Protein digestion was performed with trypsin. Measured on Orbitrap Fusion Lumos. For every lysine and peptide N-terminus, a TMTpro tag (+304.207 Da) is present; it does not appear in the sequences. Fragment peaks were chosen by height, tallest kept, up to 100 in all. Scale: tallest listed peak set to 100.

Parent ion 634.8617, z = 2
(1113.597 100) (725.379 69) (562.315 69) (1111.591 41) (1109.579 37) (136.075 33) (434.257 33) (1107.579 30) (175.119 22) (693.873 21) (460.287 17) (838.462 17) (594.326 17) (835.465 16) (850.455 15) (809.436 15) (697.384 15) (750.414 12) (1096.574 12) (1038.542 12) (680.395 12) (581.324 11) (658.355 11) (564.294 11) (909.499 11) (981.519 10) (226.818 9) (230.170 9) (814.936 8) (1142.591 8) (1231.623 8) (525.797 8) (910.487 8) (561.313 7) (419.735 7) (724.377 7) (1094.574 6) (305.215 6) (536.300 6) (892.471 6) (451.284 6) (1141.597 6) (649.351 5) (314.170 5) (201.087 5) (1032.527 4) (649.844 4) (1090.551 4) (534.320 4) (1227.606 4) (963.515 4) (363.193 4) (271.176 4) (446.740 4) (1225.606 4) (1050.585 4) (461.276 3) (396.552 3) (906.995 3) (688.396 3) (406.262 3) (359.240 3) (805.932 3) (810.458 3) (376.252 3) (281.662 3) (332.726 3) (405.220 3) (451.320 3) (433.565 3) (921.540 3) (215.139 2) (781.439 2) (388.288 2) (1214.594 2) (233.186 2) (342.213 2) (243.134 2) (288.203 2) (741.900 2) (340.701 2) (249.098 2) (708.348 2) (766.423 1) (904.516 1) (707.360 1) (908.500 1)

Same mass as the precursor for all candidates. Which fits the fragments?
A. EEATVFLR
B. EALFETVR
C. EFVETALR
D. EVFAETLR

Pick C, EFVETALR.

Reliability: 99%
Identified fragments:
| m/z | ion |
|---|---|
| 175.12 | y_1 |
| 288.20 | y_2 |
| 359.24 | y_3 |
| 460.29 | y_4 |
| 688.40 | y_6 |
| 835.47 | y_7 |
| 434.26 | b_1 |
| 581.32 | b_2 |
| 680.40 | b_3 |
| 809.44 | b_4 |
| 910.49 | b_5 |
| 981.52 | b_6 |
| 271.18 | y_2-NH3 |
| 342.21 | y_3-NH3 |
| 892.47 | b_5-H2O |
| 963.52 | b_6-H2O |
| 406.26 | a_1 |
| 781.44 | a_4 |
| 305.22 | whole tag |
Further peaks fit a co-eluting peptide: EQYLAELAQHEQEGKR [z=4] - b_2 562.32, b_3 725.38, b_4 838.46, b_5 909.50, y_5 921.54, b_6 1038.54, y_6 1050.59